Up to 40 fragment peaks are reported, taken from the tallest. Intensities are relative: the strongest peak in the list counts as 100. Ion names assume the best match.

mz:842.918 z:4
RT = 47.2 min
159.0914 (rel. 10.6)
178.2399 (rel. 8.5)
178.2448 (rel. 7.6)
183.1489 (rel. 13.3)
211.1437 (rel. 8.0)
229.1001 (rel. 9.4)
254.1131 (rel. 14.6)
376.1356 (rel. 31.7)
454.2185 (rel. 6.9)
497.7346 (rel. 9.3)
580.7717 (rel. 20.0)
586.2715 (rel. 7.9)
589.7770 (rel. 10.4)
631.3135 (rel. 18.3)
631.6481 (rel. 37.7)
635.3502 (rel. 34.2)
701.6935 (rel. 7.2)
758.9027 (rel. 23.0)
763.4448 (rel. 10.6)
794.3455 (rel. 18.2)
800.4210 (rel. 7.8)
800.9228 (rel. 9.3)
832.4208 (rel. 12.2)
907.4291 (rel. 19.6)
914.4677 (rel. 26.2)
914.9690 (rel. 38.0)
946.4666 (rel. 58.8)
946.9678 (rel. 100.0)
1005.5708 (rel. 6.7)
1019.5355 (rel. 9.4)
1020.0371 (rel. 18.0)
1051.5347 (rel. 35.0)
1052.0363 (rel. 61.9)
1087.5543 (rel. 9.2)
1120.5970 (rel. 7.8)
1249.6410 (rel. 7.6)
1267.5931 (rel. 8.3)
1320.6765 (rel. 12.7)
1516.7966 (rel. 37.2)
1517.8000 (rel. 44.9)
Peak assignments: {"635.3502": "y5", "763.4448": "y6", "1005.5708": "y8", "1120.5970": "y9", "1249.6410": "y10", "1320.6765": "y11", "1516.7966": "y13", "758.9027": "y13^2", "832.4208": "y14^2", "946.4666": "y16^2", "631.3135": "y16^3", "1051.5347": "y18^2", "794.3455": "b6", "907.4291": "b7", "454.2185": "b7^2", "497.7346": "b8^2", "1267.5931": "b11", "800.4210": "y14-CH4SO^2", "914.4677": "y16-CH4SO^2", "1019.5355": "y18-CH4SO^2", "589.7770": "b10-H2O^2", "183.1489": "int(PL-CO)", "211.1437": "int(PL)", "229.1001": "int(PM)", "376.1356": "int(PMM(+15.99))", "586.2715": "int(PLPMM(+15.99))", "159.0914": "W immonium", "631.6481": "y16^3+i", "800.9228": "y14-CH4SO^2+i", "914.9690": "y16-CH4SO^2+i", "946.9678": "y16^2+i", "1020.0371": "y18-CH4SO^2+i", "1052.0363": "y18^2+i", "1517.8000": "y13+i"}
Likeliest peptide: NDKSYWLSTTAPLPMM(+15.99)PVAEDEIKPYISR
Confidence: 0.85
Could also be: NDKSYWLSTTAPLPM(+15.99)MPVAEDEIKPYISR - 0.05
Positional isomers that this scan does not fully resolve.
Chemical formula: C151H234N36O47S2 | Bond coverage: 13 of 28 | Species: Homo sapiens | Neutral mass: 3367.643 Da

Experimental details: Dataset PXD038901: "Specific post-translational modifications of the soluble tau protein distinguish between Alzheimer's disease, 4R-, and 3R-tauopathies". This sample is of Homo sapiens origin. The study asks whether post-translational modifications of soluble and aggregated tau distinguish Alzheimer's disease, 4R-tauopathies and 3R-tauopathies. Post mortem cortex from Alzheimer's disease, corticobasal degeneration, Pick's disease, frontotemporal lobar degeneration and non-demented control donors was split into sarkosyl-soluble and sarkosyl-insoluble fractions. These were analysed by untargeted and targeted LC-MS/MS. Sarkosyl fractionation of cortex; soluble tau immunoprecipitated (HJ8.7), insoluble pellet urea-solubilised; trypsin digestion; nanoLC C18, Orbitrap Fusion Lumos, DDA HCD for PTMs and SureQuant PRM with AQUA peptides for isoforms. Proteolysis: trypsin. Tandem mass spectra were obtained on Orbitrap Fusion Lumos by means of HCD fragmentation.